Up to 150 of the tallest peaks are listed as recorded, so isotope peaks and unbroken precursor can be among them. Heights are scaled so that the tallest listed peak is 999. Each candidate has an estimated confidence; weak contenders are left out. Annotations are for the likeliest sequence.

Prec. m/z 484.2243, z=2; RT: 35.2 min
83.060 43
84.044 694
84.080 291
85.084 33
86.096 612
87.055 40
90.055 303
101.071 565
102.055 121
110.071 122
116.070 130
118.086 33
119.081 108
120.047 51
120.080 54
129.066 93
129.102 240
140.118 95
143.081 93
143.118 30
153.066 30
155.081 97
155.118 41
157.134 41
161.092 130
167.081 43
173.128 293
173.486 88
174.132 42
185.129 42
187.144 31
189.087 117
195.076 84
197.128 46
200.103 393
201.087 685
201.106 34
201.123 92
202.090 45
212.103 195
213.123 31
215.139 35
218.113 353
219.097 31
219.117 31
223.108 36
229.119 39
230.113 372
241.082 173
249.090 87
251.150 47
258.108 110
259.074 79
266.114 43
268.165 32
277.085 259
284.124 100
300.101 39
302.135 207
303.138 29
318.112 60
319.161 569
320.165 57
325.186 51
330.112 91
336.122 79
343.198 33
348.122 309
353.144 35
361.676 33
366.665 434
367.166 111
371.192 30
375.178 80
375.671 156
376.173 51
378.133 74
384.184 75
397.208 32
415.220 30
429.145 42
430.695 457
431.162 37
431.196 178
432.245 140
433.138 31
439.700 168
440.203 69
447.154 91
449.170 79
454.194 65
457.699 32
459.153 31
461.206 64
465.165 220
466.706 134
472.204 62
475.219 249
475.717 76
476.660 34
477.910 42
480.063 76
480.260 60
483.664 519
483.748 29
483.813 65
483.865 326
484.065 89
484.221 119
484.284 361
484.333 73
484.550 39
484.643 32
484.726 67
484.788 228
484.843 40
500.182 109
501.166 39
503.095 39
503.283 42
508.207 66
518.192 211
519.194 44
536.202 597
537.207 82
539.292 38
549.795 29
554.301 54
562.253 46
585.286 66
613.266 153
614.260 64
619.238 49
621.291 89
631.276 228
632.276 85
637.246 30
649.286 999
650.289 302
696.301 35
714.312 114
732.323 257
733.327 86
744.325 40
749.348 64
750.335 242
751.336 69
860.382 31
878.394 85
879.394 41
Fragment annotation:
| m/z | ion |
|---|---|
| 90.055 | y1 +A |
| 218.113 | y2 +Q |
| 319.161 | y3 +T |
| 432.245 | y4 +L |
| 503.283 | y5 +A |
| 189.087 | b2 +ST |
| 336.122 | b3 +M(+15.99) |
| 465.165 | b4 +E |
| 536.202 | b5 +A |
| 649.286 | b6 +L |
| 750.335 | b7 +T |
| 878.394 | b8 +Q |
| 200.103 | y2-H2O |
| 201.087 | y2-NH3 |
| 302.135 | y3-NH3 |
| 415.220 | y4-NH3 |
| 318.112 | b3-H2O |
| 447.154 | b4-H2O |
| 472.204 | b5-CH4SO |
| 518.192 | b5-H2O |
| 585.286 | b6-CH4SO |
| 631.276 | b6-H2O |
| 732.323 | b7-H2O |
| 860.382 | b8-H2O |
| 161.092 | a2 |
| 508.207 | a5 |
| 621.291 | a6 |
| 475.219 | parent-H2O++ |
| 484.221 | parent++ |
| 157.134 | internal AL-CO |
| 185.129 | internal AL |
| 187.144 | internal LT-CO |
| 197.128 | internal LT-H2O |
| 212.103 | internal TQ-H2O |
| 215.139 | internal LT |
| 230.113 | internal TQ |
| 249.090 | internal TM(+15.99) |
| 259.074 | internal M(+15.99)E-H2O |
| 277.085 | internal M(+15.99)E |
| 325.186 | internal LTQ-H2O |
| 330.112 | internal M(+15.99)EA-H2O |
| 343.198 | internal LTQ |
| 348.122 | internal M(+15.99)EA |
| 378.133 | internal TM(+15.99)E |
| 449.170 | internal TM(+15.99)EA |
| 461.206 | internal M(+15.99)EAL |
| 84.044 | immonium E-H2O |
| 86.096 | immonium L/I |
| 101.071 | immonium Q |
| 102.055 | immonium E |
| 201.106 | y2-H2O isotope |
| 202.090 | y2-NH3 isotope |
| 219.117 | y2 isotope |
| 303.138 | y3-NH3 isotope |
| 320.165 | y3 isotope |
| 475.717 | parent-H2O++ isotope |
| 519.194 | b5-H2O isotope |
| 537.207 | b5 isotope |
| 632.276 | b6-H2O isotope |
| 650.289 | b6 isotope |
| 733.327 | b7-H2O isotope |
| 751.336 | b7 isotope |
| 879.394 | b8 isotope |
Peptide call: STM(+15.99)EALTQA
Chance of being right: 0.99
Modifications: oxidation on M3
Molecular formula: C38H66N10O17S
Monoisotopic mass: 966.4328 Da
Bonds covered: 7 of 8
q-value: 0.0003
Order taken from the database: S1-T2

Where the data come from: Material from Homo sapiens was analysed. Experimental condition: run type: fraction series; strain: SK-N-MC expressing HLA-A*02:01; material: cells; health: Ewing sarcoma; treatment: interferon gamma; dose: 100 IU/mL; time: 24 h; extract: HLA class I peptides (bb7.2 immunoprecipitation); fraction: 4. Digestion protocol: none (no protease). Instrument used: Orbitrap Fusion. Fragmentation used: HCD.